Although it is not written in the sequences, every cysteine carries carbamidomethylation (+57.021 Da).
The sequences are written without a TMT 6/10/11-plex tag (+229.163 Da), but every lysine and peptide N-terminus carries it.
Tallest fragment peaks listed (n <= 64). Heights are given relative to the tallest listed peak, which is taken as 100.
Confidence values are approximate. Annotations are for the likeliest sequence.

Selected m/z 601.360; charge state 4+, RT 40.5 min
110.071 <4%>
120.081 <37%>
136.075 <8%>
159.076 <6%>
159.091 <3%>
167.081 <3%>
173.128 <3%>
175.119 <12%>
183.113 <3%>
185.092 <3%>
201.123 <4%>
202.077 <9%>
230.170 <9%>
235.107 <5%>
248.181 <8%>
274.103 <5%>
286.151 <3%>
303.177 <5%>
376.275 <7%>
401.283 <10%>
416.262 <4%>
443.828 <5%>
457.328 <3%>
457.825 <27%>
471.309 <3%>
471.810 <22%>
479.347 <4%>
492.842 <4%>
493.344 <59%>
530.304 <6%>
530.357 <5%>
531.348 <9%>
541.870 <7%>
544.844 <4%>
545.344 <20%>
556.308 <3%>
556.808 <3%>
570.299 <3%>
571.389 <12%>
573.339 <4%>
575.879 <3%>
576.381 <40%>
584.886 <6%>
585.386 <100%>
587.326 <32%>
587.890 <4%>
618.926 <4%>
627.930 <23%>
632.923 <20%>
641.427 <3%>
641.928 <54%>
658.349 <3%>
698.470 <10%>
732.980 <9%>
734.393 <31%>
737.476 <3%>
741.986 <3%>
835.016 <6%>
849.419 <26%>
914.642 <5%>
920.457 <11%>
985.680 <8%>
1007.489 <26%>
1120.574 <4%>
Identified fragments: 175.119 (y(1)) | 303.177 (y(2)) | 416.262 (y(3)) | 530.304 (y(4)) | 587.326 (y(5)) | 734.393 (y(6)) | 849.419 (y(7)) | 920.457 (y(8)) | 1007.489 (y(9)) | 1120.574 (y(10)) | 401.283 (b(3)++) | 914.642 (b(4)) | 457.825 (b(4)++) | 985.680 (b(5)) | 493.344 (b(5)++) | 541.870 (b(6)++) | 585.386 (b(7)++) | 641.928 (b(8)++) | 698.470 (b(9)++) | 741.986 (b(10)++) | 835.016 (b(12)++) | 286.151 (y(2)-NH3) | 570.299 (y(5)-NH3) | 576.381 (b(7)-H2O++) | 632.923 (b(8)-H2O++) | 732.980 (b(10)-H2O++) | 159.076 (int(SA)) | 167.081 (int(PS-H2O)) | 173.128 (int(SL-CO)) | 183.113 (int(SL-H2O)) | 185.092 (int(PS)) | 201.123 (int(SL)) | 274.103 (int(SAD)) | 120.081 (imm. F) | 230.170 (intact tag)
Suggested sequence: TKLIAPSLLSADFGNLQR 99%
PTMs: only the fixed ones; Elemental formula: C103[13C]8H186N26[15N]2O30; Theoretical neutral mass: 2401.4099 Da; Bonds covered: 15 of 17; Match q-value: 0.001; Order taken from the database: T1-L3

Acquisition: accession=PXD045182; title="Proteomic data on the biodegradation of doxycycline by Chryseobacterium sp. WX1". Sample organism: Chryseobacterium sp. P567. The sample: strain: WX1; material: cells; time: 24 h; medium: doxycycline degradation medium. The proteins were cleaved with trypsin. Instrument used: Orbitrap Exploris 480. Fragmentation used: HCD.